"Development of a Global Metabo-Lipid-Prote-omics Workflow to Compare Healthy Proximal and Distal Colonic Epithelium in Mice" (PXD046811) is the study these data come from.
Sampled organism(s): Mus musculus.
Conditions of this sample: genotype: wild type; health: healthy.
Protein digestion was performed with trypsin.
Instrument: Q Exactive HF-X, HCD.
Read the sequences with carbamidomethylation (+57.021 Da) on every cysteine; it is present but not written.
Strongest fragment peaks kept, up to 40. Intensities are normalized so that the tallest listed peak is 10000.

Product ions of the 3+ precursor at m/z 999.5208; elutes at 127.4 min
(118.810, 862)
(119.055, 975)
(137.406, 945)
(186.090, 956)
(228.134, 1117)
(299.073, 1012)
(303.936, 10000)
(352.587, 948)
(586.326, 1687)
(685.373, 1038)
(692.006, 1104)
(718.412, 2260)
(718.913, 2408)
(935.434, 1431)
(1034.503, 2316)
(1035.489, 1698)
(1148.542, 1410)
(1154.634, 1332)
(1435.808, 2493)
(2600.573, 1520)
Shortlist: {"VGDDKCFLVNLNADPALNELLVYYLK": 0.60}
Fragment matches: y12+ (1435.808), y12++ isotope (718.913), b9+ (1034.503), y12++ (718.412), y4+ (586.326), b8+ (935.434), b10+ (1148.542), y9+ (1154.634)